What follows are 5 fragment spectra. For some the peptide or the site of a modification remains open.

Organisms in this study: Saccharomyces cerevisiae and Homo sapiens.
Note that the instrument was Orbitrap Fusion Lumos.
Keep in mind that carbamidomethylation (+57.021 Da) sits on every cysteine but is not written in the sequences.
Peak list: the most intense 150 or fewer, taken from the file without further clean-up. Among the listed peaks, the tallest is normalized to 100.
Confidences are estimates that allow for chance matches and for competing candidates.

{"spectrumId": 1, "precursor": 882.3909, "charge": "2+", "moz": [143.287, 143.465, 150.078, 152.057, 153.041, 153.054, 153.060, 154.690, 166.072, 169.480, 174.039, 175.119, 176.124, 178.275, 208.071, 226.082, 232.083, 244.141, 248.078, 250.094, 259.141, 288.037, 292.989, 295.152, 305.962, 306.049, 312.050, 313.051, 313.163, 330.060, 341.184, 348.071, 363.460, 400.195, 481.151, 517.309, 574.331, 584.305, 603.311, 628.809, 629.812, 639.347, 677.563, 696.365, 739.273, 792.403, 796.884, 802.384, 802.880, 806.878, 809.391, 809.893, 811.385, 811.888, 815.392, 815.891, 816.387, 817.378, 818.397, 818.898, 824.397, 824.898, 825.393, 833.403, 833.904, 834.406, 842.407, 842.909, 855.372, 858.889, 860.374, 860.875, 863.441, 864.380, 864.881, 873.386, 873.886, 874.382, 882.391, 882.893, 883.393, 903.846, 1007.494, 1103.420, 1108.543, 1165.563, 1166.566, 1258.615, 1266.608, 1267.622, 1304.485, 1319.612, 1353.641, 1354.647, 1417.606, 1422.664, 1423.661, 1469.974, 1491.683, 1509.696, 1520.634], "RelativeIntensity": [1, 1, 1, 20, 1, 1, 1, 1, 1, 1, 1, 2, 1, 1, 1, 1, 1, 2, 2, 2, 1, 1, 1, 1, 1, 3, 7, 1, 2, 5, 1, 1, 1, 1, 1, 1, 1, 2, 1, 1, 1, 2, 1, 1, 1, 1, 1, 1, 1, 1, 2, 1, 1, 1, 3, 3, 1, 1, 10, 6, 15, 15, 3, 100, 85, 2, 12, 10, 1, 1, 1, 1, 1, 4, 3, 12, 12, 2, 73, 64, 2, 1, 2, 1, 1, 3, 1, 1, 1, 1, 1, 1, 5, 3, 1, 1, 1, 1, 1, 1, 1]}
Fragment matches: no ion series assigned
Proposed peptide: unassigned

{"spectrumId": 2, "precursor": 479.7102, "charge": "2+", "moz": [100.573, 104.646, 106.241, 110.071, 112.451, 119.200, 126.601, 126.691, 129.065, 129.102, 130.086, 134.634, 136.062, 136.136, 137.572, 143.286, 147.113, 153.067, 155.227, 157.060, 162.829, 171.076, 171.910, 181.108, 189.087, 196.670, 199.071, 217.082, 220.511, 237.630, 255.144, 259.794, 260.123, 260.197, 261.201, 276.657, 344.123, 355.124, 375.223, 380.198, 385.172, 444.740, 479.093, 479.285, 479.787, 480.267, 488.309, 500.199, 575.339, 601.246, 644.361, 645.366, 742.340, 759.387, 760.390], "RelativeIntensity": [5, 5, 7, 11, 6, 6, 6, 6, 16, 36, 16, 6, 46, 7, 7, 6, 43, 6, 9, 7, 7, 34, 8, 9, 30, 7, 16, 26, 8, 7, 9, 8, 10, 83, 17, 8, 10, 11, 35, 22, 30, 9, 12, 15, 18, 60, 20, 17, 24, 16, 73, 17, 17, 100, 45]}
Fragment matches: y1-H2O 129.102, y1-NH3 130.086, y1 147.113, a2 189.087, b2-H2O 199.071, b2 217.082, y2 260.197, y2 iso1 261.201, y3 375.223, y7-H3PO4(2+) 380.198, y4 488.309, y5 575.339, b6-H3PO4 601.246, y6-H3PO4 644.361, y6-H3PO4 iso1 645.366, y6 742.340, y7-H3PO4 759.387, y7-H3PO4 iso1 760.390
Proposed peptide: TDS[Phospho]SLDLK
Match confidence: fairly confident, 95%
Other candidates: n/a
Elemental formula: C36H64N9O19P
Matched intensity: 58%
Backbone bonds with an ion: 6 of 7
Residues the ladder does not order: T1-D2

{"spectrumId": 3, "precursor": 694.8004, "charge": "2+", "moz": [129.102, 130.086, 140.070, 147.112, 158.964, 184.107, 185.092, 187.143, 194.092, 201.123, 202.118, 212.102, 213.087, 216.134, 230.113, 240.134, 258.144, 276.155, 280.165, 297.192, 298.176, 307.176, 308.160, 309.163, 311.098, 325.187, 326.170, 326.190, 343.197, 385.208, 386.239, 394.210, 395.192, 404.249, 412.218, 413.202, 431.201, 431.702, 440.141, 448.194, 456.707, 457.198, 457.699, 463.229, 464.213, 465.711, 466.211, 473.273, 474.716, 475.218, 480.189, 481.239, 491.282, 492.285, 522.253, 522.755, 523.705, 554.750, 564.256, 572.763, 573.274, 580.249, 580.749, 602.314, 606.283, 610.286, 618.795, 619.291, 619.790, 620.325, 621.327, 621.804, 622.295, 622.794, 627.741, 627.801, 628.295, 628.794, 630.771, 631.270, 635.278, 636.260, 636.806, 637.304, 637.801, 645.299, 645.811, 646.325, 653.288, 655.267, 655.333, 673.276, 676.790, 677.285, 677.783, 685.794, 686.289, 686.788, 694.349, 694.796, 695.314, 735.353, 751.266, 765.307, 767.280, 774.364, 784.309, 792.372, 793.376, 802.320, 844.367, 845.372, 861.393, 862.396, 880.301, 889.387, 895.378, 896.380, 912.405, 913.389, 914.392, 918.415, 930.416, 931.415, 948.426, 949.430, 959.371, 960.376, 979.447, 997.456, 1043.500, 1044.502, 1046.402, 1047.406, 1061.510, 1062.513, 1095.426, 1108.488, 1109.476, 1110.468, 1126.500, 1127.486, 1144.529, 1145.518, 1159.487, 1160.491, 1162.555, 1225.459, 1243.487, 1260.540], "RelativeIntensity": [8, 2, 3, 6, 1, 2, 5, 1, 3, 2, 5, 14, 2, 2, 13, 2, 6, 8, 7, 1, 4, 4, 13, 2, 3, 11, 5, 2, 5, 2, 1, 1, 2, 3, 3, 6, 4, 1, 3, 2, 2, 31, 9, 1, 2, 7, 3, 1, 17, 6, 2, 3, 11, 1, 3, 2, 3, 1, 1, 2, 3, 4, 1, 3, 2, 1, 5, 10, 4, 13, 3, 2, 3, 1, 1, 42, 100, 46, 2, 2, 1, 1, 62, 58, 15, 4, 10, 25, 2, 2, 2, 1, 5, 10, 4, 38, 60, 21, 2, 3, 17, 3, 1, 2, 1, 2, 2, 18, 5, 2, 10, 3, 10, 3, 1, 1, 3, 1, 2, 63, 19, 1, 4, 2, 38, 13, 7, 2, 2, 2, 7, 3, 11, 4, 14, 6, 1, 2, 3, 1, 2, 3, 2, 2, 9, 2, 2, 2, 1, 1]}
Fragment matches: y1-H2O 129.102, y1-NH3 130.086, y1 147.112, int IS 201.123, a2 202.118, b2-H2O 212.102, b2-NH3 213.087, int SK 216.134, b2 230.113, y2-H2O 258.144, y2 276.155, b3-H2O 325.187, b3-NH3 326.170, b3-H2O iso1 326.190, b3 343.197, y3-H2O 386.239, y3 404.249, b4-H2O 412.218, b4-NH3 413.202, y8-H3PO4(2+) 431.201, y8-H3PO4(2+) iso1 431.702, y4-H2O 473.273, y9-H3PO4(2+) 474.716, y9-H3PO4(2+) iso1 475.218, y8(2+) 480.189, y4 491.282, y4 iso1 492.285, y9(2+) 523.705, b11-H3PO4(2+) 572.763, y10(2+) 580.249, y10(2+) iso1 580.749, y5-H2O 602.314, y5 620.325, y5 iso1 621.327, y11(2+) 630.771, y11(2+) iso1 631.270, precursor-H3PO4(2+) 645.811, precursor-H2O(2+) 685.794, precursor-NH3(2+) 686.289, precursor-NH3(2+) iso1 686.788, precursor(2+) 694.796, y6 735.353, b7-H2O 751.266, y7-H2O 774.364, y7 792.372, y7 iso1 793.376, y8-H3PO4 861.393, y8-H3PO4 iso1 862.396, b8-H2O 880.301, y9-H3PO4 948.426, y9-H3PO4 iso1 949.430, y8 959.371, y8 iso1 960.376, y9 1046.402, y9 iso1 1047.406, y10-H3PO4 1061.510, y10-H3PO4 iso1 1062.513, b10-H2O 1095.426, y10 1159.487, y10 iso1 1160.491, y11-H3PO4 1162.555, b11-NH3 1225.459, y11 1260.540
Proposed peptide: QTISS[Phospho]GDESKEK
Match confidence: confident, 99%
Other candidates: n/a
Elemental formula: C52H90N15O27P
Matched intensity: 40%
Backbone bonds with an ion: 11 of 11
Residues the ladder does not order: none

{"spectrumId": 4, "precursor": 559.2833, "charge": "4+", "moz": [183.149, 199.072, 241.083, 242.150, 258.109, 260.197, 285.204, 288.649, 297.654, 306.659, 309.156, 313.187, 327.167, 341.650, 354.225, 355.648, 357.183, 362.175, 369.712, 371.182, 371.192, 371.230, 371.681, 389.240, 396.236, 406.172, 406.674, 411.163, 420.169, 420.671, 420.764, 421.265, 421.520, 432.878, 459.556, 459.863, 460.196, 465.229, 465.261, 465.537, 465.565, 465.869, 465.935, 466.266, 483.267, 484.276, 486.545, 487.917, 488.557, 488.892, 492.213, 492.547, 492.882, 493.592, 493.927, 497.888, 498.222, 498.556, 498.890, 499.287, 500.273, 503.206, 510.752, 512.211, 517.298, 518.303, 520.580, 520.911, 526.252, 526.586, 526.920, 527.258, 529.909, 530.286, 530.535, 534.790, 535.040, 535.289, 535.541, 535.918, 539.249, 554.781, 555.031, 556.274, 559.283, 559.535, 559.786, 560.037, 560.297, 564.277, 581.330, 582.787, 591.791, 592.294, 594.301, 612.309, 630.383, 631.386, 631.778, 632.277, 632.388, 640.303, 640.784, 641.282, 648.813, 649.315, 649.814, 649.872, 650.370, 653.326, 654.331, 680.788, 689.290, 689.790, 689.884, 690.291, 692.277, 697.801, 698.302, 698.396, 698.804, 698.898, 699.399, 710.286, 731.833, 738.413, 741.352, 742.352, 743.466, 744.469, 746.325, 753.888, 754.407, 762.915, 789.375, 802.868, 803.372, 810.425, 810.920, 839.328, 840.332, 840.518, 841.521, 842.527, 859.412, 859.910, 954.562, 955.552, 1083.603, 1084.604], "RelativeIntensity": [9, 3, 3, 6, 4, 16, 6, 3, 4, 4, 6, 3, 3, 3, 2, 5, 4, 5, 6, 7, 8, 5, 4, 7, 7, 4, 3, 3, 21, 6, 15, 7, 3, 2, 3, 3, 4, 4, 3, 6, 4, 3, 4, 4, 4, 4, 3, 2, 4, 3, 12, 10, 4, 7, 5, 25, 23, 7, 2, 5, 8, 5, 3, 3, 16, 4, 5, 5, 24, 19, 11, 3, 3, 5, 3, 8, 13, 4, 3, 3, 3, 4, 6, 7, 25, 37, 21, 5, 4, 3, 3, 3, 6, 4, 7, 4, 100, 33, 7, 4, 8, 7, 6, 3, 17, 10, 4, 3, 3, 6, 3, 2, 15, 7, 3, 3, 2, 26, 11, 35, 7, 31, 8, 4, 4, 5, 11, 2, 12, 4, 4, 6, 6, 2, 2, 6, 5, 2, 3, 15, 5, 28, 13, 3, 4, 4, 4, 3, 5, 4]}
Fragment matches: int LQ 242.150, int QE 258.109, y2 260.197, b2 285.204, b5-H3PO4(2+) 306.659, int PSK 313.187, b3-H3PO4 354.225, b5(2+) 355.648, b6-H3PO4(2+) 371.182, int LQE 371.192, y3-H2O 371.230, b6-H3PO4(2+) iso1 371.681, y3 389.240, b6-H2O(2+) 411.163, b6(2+) 420.169, b6(2+) iso1 420.671, y7(2+) 420.764, y7(2+) iso1 421.265, b11(3+) 465.537, b11(3+) iso1 465.869, y12(3+) 465.935, y12(3+) iso1 466.266, b4-H3PO4 483.267, int ILQE 484.276, b12(3+) 497.888, b12(3+) iso1 498.222, b12(3+) iso2 498.556, b12(3+) iso3 498.890, y4-H2O 499.287, y4-NH3 500.273, b8-H2O(2+) 503.206, b8(2+) 512.211, y4 517.298, y4 iso1 518.303, precursor-H3PO4(4+) 534.790, precursor-H3PO4(4+) iso1 535.040, precursor-H3PO4(4+) iso2 535.289, precursor-H3PO4(4+) iso3 535.541, precursor-H2O(4+) 554.781, precursor-NH3(4+) 555.031, int PSKEN 556.274, precursor(4+) 559.283, precursor(4+) iso1 559.535, precursor(4+) iso2 559.786, precursor(4+) iso3 560.037, int PILQE 581.330, b10-H3PO4(2+) 591.791, b10-H3PO4(2+) iso1 592.294, b5-H3PO4 612.309, y5 630.383, y5 iso1 631.386, b10-H2O(2+) 631.778, b10-H2O(2+) iso1 632.277, y5 iso2 632.388, b10(2+) 640.784, b10(2+) iso1 641.282, b11-H3PO4(2+) 648.813, b11-H3PO4(2+) iso1 649.315, b11-H3PO4(2+) iso2 649.814, y11(2+) 649.872, y11(2+) iso1 650.370, int PSKENP 653.326, int PSKENP iso1 654.331, b11-NH3(2+) 689.290, b11-NH3(2+) iso1 689.790, y12-NH3(2+) 689.884, b11-NH3(2+) iso2 690.291, b5-H2O 692.277, b11(2+) 697.801, b11(2+) iso1 698.302, y12(2+) 698.396, b11(2+) iso2 698.804, y12(2+) iso1 698.898, y12(2+) iso2 699.399, b5 710.286, b6-H3PO4 741.352, b6-H3PO4 iso1 742.352, y6 743.466, y6 iso1 744.469, b12(2+) 746.325, b13-H3PO4(2+) 753.888, y13-NH3(2+) 754.407, y13(2+) 762.915, b13(2+) 802.868, b13(2+) iso1 803.372, b14-H3PO4(2+) 810.425, b14-H3PO4(2+) iso1 810.920, b6 839.328, b6 iso1 840.332, y7 840.518, y7 iso1 841.521, y7 iso2 842.527, b14(2+) 859.412, b14(2+) iso1 859.910, y8 954.562, y8 iso1 955.552, y9 1083.603, y9 iso1 1084.604
Proposed peptide: RKS[Phospho]EEEPSKENPILQELK
Match confidence: confident, 99%
Other candidates: n/a
Elemental formula: C92H157N26O36P
Matched intensity: 77%
Backbone bonds with an ion: 13 of 17
Residues the ladder does not order: R1-K2, S3-E5, L17-K18

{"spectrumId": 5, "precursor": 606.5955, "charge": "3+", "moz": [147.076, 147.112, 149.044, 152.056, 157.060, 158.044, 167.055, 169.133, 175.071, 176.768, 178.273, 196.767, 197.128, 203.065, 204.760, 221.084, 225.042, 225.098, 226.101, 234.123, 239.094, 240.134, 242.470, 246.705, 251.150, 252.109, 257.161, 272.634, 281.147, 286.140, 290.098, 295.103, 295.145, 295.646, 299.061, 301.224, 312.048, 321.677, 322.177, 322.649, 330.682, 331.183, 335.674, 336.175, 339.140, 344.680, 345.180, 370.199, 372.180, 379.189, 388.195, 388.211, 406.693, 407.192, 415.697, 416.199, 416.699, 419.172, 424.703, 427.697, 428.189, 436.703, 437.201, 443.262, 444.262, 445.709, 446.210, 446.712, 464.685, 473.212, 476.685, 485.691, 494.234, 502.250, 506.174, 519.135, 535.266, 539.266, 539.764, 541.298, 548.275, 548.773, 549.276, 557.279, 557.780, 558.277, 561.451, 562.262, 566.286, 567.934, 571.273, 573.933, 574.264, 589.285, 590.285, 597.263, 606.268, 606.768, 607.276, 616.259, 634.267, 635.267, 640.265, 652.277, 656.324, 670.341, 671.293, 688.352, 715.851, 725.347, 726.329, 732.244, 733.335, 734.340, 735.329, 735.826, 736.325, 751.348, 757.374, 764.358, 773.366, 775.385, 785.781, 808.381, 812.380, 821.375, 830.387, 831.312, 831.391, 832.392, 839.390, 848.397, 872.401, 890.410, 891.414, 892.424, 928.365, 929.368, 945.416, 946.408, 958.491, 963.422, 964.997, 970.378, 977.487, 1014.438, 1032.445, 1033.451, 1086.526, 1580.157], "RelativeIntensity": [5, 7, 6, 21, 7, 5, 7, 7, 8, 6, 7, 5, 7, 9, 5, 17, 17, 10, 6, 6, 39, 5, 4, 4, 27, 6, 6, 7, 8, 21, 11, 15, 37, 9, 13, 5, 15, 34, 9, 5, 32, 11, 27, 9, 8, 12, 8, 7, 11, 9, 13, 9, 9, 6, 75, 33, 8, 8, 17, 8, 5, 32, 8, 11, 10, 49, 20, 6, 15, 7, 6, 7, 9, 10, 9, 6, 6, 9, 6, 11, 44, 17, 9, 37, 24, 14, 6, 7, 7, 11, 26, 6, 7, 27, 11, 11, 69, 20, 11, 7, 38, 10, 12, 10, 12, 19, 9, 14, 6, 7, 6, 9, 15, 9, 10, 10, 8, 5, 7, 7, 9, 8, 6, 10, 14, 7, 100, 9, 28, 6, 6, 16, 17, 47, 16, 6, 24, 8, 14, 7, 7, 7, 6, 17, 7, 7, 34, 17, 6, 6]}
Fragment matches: int PV-CO 169.133, y2-H3PO4 175.071, int PV 197.128, int SD 203.065, b2 251.150, int HN 252.109, b5-H2O(2+) 286.140, y3-H3PO4 290.098, b5(2+) 295.145, b5(2+) iso1 295.646, b6-H2O(2+) 335.674, b6-H2O(2+) iso1 336.175, int HNS 339.140, b6(2+) 344.680, int KSE 345.180, b3-H2O 370.199, b7-H2O(2+) 379.189, b7(2+) 388.195, b3 388.211, y8-H3PO4(2+) 415.697, y8-H3PO4(2+) iso1 416.199, y8-H3PO4(2+) iso2 416.699, b8-H2O(2+) 436.703, b8-H2O(2+) iso1 437.201, b8(2+) 445.709, b8(2+) iso1 446.210, b8(2+) iso2 446.712, y8(2+) 464.685, y9-H3PO4(2+) 473.212, b9(2+) 494.234, b4 502.250, y5-H3PO4 506.174, int PVKSE 541.298, b5-H2O 571.273, precursor-H3PO4(3+) 573.933, precursor-H3PO4(3+) iso1 574.264, b5 589.285, b5 iso1 590.285, y6-H3PO4 634.267, y6-H3PO4 iso1 635.267, int PVKSED 656.324, b6-H2O 670.341, b6 688.352, b13(2+) 715.851, y6 732.244, y7-H3PO4 733.335, y7-H3PO4 iso1 734.340, y14-H3PO4(2+) 735.329, y14-H3PO4(2+) iso1 735.826, y14-H3PO4(2+) iso2 736.325, b7-H2O 757.374, b14-H2O(2+) 764.358, b14(2+) 773.366, b7 775.385, y8-H3PO4 830.387, y7 831.312, y8-H3PO4 iso1 831.391, y8-H3PO4 iso2 832.392, b8-H2O 872.401, b8 890.410, b8 iso1 891.414, b8 iso2 892.424, y8 928.365, y8 iso1 929.368, y9-H3PO4 945.416, y9-H3PO4 iso1 946.408, y10-H3PO4 1032.445, y10-H3PO4 iso1 1033.451, b10 1086.526
Proposed peptide: LHHNSVSDPVKSEDSS[Phospho]
Match confidence: tentative, 60%
Other candidates: LHHNSVSDPVKSEDS[Phospho]S, doubtful, 35%
Too few site-determining ions to place the modification firmly.